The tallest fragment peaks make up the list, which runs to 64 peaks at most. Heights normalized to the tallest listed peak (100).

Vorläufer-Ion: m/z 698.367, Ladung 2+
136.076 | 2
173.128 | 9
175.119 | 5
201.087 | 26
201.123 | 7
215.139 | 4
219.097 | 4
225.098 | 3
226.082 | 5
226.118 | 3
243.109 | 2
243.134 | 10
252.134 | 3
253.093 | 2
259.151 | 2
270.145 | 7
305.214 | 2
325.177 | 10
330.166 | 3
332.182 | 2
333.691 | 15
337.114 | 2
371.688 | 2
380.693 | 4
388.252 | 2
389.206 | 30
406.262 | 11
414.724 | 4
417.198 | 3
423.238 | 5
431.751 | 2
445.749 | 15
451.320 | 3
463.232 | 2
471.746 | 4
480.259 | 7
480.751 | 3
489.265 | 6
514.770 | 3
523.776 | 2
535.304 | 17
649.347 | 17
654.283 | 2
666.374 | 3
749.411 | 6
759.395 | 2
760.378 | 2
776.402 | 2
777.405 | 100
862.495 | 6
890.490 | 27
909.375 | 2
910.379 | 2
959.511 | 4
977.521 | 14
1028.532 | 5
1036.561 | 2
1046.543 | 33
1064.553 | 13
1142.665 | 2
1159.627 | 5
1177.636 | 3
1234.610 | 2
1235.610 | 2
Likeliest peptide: [TMTpro]-TENQISSLEA (high, 99%)
Mods: a TMTpro tag on the N-terminus; Chemical formula: C52[13C]7H99N13[15N]2O23; Monoisotopic mass: 1394.7214 Da; Share of listed intensity explained: 65%; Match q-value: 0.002; Source protein: Charged multivesicular body protein 6 (Chmp6, P0C0A3); Organism: Mus musculus; Measured neutral mass: 1394.719 Da; Specificity: one end was not made by the enzyme
Fragment ions:
- 173.128: int IS-CO
- 201.087: y2-H2O
- 201.123: int IS
- 215.139: int LE-CO
- 219.097: y2
- 243.109: int NQ
- 243.134: int LE
- 305.214: cleaved tag
- 330.166: int SLE
- 332.182: y3
- 406.262: b1
- 417.198: int SSLE
- 535.304: b2
- 649.347: b3
- 749.411: a4
- 759.395: b4-H2O
- 760.378: b4-NH3
- 777.405: b4
- 862.495: a5
- 890.490: b5
- 959.511: b6-H2O
- 977.521: b6
- 1036.561: a7
- 1046.543: b7-H2O
- 1064.553: b7
- 1159.627: b8-H2O
- 1177.636: b8

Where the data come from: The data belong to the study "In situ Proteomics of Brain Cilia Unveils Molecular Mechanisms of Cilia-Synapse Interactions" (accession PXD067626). Sample species: Mus musculus. Proteins were cut into peptides with trypsin. For these spectra the fragmentation method was HCD.